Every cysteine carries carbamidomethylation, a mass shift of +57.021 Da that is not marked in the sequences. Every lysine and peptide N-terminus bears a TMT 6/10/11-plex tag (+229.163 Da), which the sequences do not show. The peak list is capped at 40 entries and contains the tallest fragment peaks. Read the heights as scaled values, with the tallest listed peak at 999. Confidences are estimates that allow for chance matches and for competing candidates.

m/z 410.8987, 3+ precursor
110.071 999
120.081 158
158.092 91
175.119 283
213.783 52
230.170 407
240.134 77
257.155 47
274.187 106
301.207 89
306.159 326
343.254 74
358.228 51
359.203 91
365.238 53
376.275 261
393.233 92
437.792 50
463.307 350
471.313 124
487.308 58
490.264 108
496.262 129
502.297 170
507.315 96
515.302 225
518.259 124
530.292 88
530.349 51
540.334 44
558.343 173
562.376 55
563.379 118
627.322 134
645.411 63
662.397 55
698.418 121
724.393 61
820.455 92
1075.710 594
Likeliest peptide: LQSIHTM(+15.99)R
Probability: 0.90
Close rivals: LQSIH(+15.99)TMR (confidence 0.05)
The site of the modification is ambiguous.
Modified residues: oxidation on M7 | Intensity explained: 39% | Backbone bonds with an ion: 4 of 7 | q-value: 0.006 | Protein match: Integrator complex subunit 4 (INTS4, Q96HW7) | Measured neutral mass: 1229.674 Da | Residues whose order the peaks leave open: I4-M7
Assignments, taking the likeliest candidate:
110.071 999 Imm-H
120.081 158 none
158.092 91 y_1-NH3
175.119 283 y_1
213.783 52 none
230.170 407 intact tag
240.134 77 none
257.155 47 none
274.187 106 none
301.207 89 none
306.159 326 none
343.254 74 b_1
358.228 51 none
359.203 91 y_3-CH4SO
365.238 53 none
376.275 261 none
393.233 92 none
437.792 50 none
463.307 350 none
471.313 124 b_2
487.308 58 none
490.264 108 none
496.262 129 y_4-CH4SO
502.297 170 none
507.315 96 none
515.302 225 none
518.259 124 none
530.292 88 none
530.349 51 a_3
540.334 44 b_3-H2O
558.343 173 b_3
562.376 55 none
563.379 118 none
627.322 134 none
645.411 63 none
662.397 55 none
698.418 121 none
724.393 61 none
820.455 92 none
1075.710 594 none

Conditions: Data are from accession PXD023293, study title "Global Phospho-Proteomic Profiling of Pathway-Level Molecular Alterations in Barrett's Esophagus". Taxon: Homo sapiens. Protein digestion was performed with trypsin. MS used: Q Exactive HF-X. Fragment m/z values are singly charged equivalents where a charge could be assigned, and as recorded otherwise.